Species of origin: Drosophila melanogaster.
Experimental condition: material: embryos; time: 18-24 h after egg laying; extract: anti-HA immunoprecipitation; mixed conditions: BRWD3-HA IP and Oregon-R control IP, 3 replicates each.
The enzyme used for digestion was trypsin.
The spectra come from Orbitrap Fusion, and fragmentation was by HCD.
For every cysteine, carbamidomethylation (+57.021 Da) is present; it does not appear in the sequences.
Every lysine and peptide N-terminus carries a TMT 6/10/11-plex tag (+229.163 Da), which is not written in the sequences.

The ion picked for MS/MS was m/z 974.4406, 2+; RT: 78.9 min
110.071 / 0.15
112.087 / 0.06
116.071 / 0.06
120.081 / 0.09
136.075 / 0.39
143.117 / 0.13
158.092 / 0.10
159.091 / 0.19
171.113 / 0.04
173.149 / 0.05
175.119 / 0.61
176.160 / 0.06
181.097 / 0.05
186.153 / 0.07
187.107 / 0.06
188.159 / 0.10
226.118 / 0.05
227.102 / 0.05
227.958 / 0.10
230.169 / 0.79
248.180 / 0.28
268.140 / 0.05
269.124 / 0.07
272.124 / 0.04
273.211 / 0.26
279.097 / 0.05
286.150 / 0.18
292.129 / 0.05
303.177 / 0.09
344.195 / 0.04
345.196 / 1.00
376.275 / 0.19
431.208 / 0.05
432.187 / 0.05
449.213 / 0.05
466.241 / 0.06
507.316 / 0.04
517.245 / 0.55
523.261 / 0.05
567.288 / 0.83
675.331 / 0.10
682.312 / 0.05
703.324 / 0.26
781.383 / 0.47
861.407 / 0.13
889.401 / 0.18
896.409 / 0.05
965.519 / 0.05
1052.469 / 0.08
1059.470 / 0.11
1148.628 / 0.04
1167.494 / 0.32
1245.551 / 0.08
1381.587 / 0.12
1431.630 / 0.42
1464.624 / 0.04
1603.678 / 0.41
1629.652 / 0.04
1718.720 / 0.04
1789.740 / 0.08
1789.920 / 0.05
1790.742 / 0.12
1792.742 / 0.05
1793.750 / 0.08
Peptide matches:
  N[Deamidated]GDWWYDVDTYQR	99%
Modified residues: deamidation on N1
Formula: C86[13C]4H119N20[15N]O28
Calculated mass: 1946.8638 Da
Mass error: +1.5 ppm
Share of listed intensity explained: 74%
Bond coverage: 11 of 12
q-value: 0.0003
Species: Drosophila melanogaster
Neutral mass: 1946.867 Da
Stretches of unproven order: G2-D3
Assigned peaks: 175.12 is y1; 303.18 is y2; 466.24 is y3; 567.29 is y4; 682.31 is y5; 781.38 is y6; 896.41 is y7; 1059.47 is y8; 1245.55 is y9; 1431.63 is y10; 1603.68 is y12; 345.20 is b1; 517.25 is b3; 703.32 is b4; 889.40 is b5; 1052.47 is b6; 1167.49 is b7; 1381.59 is b9; 158.09 is y1-NH3; 286.15 is y2-NH3; 449.21 is y3-NH3; 1464.62 is b10-H2O; 675.33 is a4; 861.41 is a5; 279.10 is int. YD; 292.13 is int. YQ; 112.09 is Imm-R-NH3; 136.08 is Imm-Y; 159.09 is Imm-W; 230.17 is tag ion